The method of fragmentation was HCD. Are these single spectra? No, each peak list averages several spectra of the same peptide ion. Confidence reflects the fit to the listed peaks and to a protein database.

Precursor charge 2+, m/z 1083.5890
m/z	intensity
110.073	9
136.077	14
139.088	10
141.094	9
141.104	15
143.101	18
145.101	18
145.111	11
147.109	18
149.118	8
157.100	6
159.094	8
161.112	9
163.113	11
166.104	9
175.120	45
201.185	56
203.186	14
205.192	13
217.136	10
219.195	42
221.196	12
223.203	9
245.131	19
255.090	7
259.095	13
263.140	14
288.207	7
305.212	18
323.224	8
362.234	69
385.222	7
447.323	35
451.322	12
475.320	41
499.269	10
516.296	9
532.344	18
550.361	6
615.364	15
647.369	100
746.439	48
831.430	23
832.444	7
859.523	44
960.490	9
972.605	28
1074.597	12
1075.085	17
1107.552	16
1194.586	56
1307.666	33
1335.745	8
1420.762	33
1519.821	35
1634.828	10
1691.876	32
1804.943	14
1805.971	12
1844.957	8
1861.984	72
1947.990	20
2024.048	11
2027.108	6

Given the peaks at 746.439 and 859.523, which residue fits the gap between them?
Gap of 113.084 observed, consistent with residue mass 113.084 for leucine or isoleucine (L/I).

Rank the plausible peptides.
[+304.2054]-GLGDVLISFESEVNNIR
Confidence in the match: 99%
Runners-up: -

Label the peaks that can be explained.
- 175.12: y1
- 288.21: y2
- 305.21: cleaved tag
- 362.23: b1
- 385.22: y3-NH3
- 447.32: a2
- 475.32: b2
- 499.27: y4-NH3
- 516.30: y4
- 532.34: b3
- 615.36: y5
- 647.37: b4
- 746.44: b5
- 831.43: y7
- 832.44: y7 isotope
- 859.52: b6
- 960.49: y8
- 972.61: b7
- 1074.60: prec-H2O++
- 1075.09: prec-NH3++
- 1107.55: y9
- 1194.59: y10
- 1307.67: y11
- 1335.75: b10
- 1420.76: y12
- 1519.82: y13
- 1634.83: y14
- 1691.88: y15
- 1804.94: y16
- 1805.97: y16 isotope
- 1861.98: b15-NH3